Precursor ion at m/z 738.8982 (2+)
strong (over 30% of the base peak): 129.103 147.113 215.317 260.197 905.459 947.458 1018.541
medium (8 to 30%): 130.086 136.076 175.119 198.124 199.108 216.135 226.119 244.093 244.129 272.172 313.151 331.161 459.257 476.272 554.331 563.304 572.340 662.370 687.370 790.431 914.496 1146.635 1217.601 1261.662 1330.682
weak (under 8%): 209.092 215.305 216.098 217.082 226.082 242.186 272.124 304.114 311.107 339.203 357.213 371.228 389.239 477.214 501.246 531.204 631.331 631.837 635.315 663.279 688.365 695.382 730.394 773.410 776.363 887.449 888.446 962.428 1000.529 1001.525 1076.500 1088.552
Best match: SKDKLDQVSSEIK
Confidence: 0.99
Error: -0.9 ppm; Intensity explained: 74%; Cleavages seen: 12 of 12; From protein: Very-long-chain 3-oxoacyl-CoA reductase (HSD17B12, Q53GQ0); Protein positions: 83-95; Taxon: Homo sapiens; Precursor neutral mass: 1475.782 Da; Order not fixed by the main ion series: none
Fragment ions: 147.113 y1 | 260.197 y2 | 389.239 y3 | 476.272 y4 | 563.304 y5 | 662.370 y6 | 790.431 y7 | 905.459 y8 | 1018.541 y9 | 1146.635 y10 | 1261.662 y11 | 631.331 y11++ | 695.382 y12++ | 216.135 b2 | 331.161 b3 | 459.257 b4 | 572.340 b5 | 687.370 b6 | 914.496 b8 | 1001.525 b9 | 1088.552 b10 | 1217.601 b11 | 1330.682 b12 | 129.103 y1-H2O | 130.086 y1-NH3 | 242.186 y2-H2O | 371.228 y3-H2O | 773.410 y7-NH3 | 887.449 y8-H2O | 1000.529 y9-H2O | 198.124 b2-H2O | 199.108 b2-NH3 | 313.151 b3-H2O | 554.331 b5-H2O | 216.098 internal DQ-CO | 217.082 internal SE | 244.093 internal DQ | 244.129 internal KD | 304.114 internal SSE | 357.213 internal DKL | 631.837 y11++ 13C | 888.446 y8-H2O 13C
Probably mixed in: ATDNEPSQFSEPR (2+), giving 175.119 y1 | 272.172 y2 | 531.204 b5 | 635.315 y5 | 947.458 y8 | 1076.500 y9

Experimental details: Digestion was done with trypsin. Fragmented by HCD.